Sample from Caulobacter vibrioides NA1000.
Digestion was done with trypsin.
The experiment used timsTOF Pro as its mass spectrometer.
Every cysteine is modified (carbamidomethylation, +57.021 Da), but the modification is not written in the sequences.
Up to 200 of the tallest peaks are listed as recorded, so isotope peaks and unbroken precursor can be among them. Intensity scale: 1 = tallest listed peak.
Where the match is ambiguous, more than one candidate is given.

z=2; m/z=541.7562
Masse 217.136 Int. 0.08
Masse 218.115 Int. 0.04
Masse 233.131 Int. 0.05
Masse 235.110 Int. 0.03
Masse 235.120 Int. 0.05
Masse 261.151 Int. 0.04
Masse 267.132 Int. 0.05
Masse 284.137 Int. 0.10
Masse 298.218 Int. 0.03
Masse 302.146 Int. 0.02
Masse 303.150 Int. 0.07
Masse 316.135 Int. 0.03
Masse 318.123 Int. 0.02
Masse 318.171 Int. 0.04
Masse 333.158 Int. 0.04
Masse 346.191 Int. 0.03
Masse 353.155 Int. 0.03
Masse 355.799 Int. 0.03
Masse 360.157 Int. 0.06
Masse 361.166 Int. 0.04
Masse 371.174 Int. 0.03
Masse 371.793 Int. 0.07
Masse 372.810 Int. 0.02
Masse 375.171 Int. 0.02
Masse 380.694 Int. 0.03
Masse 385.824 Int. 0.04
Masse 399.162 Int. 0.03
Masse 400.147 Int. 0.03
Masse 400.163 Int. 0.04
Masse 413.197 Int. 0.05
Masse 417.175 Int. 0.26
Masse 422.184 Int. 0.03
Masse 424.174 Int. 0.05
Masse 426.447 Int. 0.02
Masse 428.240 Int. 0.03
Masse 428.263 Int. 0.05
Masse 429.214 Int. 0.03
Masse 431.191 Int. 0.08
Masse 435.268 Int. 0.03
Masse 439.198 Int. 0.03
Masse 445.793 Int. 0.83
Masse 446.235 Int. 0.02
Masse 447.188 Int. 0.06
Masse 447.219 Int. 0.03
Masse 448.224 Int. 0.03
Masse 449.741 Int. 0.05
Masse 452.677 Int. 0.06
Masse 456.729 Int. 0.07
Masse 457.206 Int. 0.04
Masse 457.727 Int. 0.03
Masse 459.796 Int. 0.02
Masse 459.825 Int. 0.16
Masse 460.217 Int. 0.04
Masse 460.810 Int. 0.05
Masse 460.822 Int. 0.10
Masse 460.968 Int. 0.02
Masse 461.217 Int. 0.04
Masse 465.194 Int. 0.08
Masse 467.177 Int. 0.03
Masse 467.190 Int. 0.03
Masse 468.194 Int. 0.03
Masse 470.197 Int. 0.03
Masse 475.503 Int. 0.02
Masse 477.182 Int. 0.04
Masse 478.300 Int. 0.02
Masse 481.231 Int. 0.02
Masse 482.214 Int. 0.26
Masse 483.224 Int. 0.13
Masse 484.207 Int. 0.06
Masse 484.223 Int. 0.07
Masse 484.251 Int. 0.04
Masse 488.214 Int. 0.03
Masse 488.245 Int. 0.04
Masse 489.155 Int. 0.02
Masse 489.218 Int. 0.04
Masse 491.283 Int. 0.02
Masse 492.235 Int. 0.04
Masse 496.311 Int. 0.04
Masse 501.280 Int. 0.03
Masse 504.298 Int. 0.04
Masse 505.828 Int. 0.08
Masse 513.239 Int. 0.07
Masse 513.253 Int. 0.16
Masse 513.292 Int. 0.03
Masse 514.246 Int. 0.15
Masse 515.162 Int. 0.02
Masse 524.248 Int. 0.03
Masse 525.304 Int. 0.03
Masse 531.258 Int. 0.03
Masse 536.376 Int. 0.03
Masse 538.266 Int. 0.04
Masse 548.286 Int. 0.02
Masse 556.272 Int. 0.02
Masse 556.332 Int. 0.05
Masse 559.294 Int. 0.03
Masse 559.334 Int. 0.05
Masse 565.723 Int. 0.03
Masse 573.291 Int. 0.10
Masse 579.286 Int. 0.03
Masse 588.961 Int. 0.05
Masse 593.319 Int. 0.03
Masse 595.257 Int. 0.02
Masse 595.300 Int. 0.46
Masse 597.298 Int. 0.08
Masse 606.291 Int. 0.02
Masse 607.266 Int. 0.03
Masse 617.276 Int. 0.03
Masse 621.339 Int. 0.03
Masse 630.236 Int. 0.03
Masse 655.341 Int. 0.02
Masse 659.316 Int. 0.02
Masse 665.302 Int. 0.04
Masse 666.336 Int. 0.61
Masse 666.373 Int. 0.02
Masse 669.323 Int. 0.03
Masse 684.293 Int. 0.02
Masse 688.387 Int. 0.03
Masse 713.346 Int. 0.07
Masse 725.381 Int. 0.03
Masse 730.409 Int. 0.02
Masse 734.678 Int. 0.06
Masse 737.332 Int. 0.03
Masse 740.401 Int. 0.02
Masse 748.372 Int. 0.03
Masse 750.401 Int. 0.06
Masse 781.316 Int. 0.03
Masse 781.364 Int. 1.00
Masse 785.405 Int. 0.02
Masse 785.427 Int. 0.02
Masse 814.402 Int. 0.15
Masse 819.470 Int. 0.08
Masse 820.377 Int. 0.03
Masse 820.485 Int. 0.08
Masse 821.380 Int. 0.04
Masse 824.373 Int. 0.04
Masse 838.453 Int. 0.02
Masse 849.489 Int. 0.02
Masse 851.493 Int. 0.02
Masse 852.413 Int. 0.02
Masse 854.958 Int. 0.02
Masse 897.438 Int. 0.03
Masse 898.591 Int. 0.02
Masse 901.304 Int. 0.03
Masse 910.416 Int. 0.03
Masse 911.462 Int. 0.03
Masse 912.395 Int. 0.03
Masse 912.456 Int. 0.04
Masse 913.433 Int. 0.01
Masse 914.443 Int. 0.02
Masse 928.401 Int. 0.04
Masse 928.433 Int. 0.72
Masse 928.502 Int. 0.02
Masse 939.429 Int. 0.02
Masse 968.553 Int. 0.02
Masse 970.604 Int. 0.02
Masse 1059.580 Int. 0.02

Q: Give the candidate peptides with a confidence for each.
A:
* GPFDAIFCR 99%

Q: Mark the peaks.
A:
284.137: b(3)-H2O
302.146: b(3)
318.123: y(2)-NH3
360.157: internal PFD
399.162: b(4)-H2O
417.175: b(4)
431.191: internal PFDA
460.217: a(5)
465.194: y(3)-NH3
470.197: b(5)-H2O
482.214: y(3)
488.214: b(5)
513.239: y(8)++
595.300: y(4)
666.336: y(5)
748.372: b(7)
781.364: y(6)
910.416: y(7)-H2O
928.433: y(7)

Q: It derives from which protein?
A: Chemotaxis protein methyltransferase (CCNA_00444, A0A0H3C6W0), residues 229 to 237.

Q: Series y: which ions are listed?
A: y3, y4, y5, y6, y7 and y8.

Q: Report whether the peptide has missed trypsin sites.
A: No.

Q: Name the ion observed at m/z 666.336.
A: The peak at m/z 666.336 is assigned to y(5), which represents the last 5 residues (AIFCR), charge 1+.